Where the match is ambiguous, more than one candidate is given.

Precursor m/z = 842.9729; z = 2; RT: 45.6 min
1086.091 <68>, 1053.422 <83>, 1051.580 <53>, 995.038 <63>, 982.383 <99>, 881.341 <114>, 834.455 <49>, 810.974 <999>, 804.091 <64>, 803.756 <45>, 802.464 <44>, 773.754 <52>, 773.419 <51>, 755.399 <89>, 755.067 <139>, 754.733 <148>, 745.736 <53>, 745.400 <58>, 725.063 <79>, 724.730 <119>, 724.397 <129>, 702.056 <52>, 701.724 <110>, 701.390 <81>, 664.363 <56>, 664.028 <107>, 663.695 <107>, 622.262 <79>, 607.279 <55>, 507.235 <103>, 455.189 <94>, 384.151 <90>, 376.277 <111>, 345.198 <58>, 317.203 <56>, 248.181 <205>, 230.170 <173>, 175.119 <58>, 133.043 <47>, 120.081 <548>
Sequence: [+229.1629]-DM[+15.9949]GLTAFTNLK[+229.1629]
Certainty: 60%
Also possible: [+229.1629]-SPSPPRAGTLGYPR - 10%
More than one peptide fits the precursor and some of the fragments.
Precursor neutral mass: 1683.931 Da
Labelled peaks (top candidate):
1086.091 <68> (?), 1053.422 <83> (?), 1051.580 <53> (?), 995.038 <63> (?), 982.383 <99> (?), 881.341 <114> (?), 834.455 <49> (p-NH3++), 810.974 <999> (p-CH4SO++), 804.091 <64> (?), 803.756 <45> (?), 802.464 <44> (?), 773.754 <52> (?), 773.419 <51> (?), 755.399 <89> (?), 755.067 <139> (?), 754.733 <148> (?), 745.736 <53> (?), 745.400 <58> (?), 725.063 <79> (?), 724.730 <119> (?), 724.397 <129> (?), 702.056 <52> (?), 701.724 <110> (?), 701.390 <81> (?), 664.363 <56> (?), 664.028 <107> (?), 663.695 <107> (?), 622.262 <79> (?), 607.279 <55> (?), 507.235 <103> (?), 455.189 <94> (?), 384.151 <90> (?), 376.277 <111> (y1), 345.198 <58> (b1), 317.203 <56> (a1), 248.181 <205> (?), 230.170 <173> (intact tag), 175.119 <58> (?), 133.043 <47> (?), 120.081 <548> (immonium F)

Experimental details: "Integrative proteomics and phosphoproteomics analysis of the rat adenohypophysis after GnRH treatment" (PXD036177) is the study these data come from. The sample under study is from Rattus norvegicus. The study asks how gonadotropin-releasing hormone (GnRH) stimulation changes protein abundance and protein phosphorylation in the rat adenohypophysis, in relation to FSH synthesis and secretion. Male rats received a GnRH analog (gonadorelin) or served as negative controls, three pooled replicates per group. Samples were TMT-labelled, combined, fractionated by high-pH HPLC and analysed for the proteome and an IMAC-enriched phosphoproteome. Conditions of this sample: material: adenohypophysis; multiplexed conditions: negative control and GnRH (gonadorelin) treated. Protease for the digest: trypsin. Fragmentation was carried out by HCD, with Q Exactive HF as the instrument.